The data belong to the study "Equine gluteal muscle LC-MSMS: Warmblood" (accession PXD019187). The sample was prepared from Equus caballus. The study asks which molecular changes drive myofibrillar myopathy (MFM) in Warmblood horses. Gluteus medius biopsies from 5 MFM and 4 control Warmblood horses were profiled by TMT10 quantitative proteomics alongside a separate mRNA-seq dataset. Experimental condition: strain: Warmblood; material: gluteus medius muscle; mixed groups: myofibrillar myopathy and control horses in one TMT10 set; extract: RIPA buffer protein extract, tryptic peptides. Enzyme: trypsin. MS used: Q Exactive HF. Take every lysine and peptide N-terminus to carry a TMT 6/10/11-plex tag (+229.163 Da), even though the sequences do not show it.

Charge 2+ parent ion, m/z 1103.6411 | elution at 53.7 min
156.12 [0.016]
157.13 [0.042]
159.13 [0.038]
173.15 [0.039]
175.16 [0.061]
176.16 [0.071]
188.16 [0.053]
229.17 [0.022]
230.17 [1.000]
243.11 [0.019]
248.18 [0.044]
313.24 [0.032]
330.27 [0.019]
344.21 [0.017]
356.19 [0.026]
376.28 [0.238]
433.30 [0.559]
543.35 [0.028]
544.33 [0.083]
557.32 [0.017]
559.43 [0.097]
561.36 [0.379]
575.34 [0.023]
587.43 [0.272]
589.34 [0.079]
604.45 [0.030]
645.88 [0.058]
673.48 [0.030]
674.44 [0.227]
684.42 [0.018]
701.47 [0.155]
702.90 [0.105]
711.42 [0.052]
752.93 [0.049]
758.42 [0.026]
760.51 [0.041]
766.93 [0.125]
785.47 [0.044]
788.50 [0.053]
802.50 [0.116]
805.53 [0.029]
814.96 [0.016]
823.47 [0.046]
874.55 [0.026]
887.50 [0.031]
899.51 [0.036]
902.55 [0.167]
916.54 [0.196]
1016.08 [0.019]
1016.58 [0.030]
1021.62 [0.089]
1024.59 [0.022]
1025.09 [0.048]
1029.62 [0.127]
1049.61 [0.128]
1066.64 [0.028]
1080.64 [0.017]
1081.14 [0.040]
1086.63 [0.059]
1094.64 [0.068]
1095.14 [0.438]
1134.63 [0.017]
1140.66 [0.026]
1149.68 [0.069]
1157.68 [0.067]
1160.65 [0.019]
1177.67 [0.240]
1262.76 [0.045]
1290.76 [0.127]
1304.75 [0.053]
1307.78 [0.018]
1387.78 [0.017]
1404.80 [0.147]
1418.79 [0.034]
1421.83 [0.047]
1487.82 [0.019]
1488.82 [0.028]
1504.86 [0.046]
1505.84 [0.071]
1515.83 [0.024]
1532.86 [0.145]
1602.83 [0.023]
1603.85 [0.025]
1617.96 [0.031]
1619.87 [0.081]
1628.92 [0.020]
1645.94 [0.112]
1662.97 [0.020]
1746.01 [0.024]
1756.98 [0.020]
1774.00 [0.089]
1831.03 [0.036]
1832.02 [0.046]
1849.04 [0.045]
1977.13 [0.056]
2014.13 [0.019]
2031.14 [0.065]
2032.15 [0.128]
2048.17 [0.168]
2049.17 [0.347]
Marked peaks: {"376.28": "y1", "433.30": "y2", "561.36": "y3", "674.44": "y4", "802.50": "y5", "916.54": "y6", "1029.62": "y7", "1157.68": "y8", "1304.75": "y9", "1418.79": "y10", "1619.87": "y12", "587.43": "b1", "701.47": "b2", "788.50": "b3", "902.55": "b4", "1049.61": "b5", "1177.67": "b6", "589.34": "b6++", "1290.76": "b7", "645.88": "b7++", "1404.80": "b8", "702.90": "b8++", "1532.86": "b9", "766.93": "b9++", "1645.94": "b10", "823.47": "b10++", "1774.00": "b11", "887.50": "b11++", "1831.03": "b12", "543.35": "y3-H2O", "544.33": "y3-NH3", "785.47": "y5-NH3", "899.51": "y6-NH3", "1140.66": "y8-NH3", "1487.82": "y11-H2O", "1602.83": "y12-NH3", "1160.65": "b6-NH3", "1387.78": "b8-NH3", "1515.83": "b9-NH3", "758.42": "b9-NH3++", "1628.92": "b10-NH3", "814.96": "b10-NH3++", "1756.98": "b11-NH3", "559.43": "a1", "673.48": "a2", "760.51": "a3", "874.55": "a4", "1021.62": "a5", "1149.68": "a6", "1262.76": "a7", "1504.86": "a9", "1746.01": "a11", "1094.64": "p-H2O++", "1095.14": "p-NH3++", "243.11": "internal-NQ", "356.19": "internal-QLN", "230.17": "whole tag", "1488.82": "y11-H2O isotope", "1603.85": "y12-NH3 isotope", "1832.02": "b12 isotope"}
Peptide call: KNSNFQLNQLQGK, confident, 99%
Mods: only the fixed ones; Chemical formula: C89[13C]12H167N24[15N]3O27; Mass error: -7.3 ppm; Matched intensity: 77%; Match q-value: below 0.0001; Order taken from the database: none